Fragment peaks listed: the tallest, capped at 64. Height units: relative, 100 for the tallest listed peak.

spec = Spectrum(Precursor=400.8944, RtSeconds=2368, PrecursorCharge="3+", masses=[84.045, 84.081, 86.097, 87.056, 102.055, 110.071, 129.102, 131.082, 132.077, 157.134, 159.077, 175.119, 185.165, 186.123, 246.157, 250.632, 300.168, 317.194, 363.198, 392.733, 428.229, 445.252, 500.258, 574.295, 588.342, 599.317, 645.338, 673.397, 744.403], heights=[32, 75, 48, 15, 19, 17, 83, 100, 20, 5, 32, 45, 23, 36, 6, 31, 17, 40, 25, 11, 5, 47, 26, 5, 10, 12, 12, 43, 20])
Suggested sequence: SAGKIVAEQAAR, 50% / SAGKLVAEQAAR, 50%
Annotation for the leading candidate: 175.12 [y1], 246.16 [y2], 317.19 [y3], 445.25 [y4], 574.30 [y5], 645.34 [y6], 744.40 [y7], 159.08 [b2], 300.17 [y3-NH3], 428.23 [y4-NH3], 131.08 [a2], 186.12 [int(GK)], 84.05 [E-H2O immonium], 84.08 [K-NH3 immonium], 86.10 [L/I immonium], 102.06 [E immonium]

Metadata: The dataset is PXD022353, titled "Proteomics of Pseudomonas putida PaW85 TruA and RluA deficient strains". The biological material was derived from Pseudomonas putida KT2440. Experimental condition: strain: PaW85 (KT2440 isogenic); material: whole cells; genotype: wild type; medium: M9 glucose + casamino acids; time: mid-log phase. Proteolytic enzyme: trypsin. Instrument of acquisition: LTQ Orbitrap XL.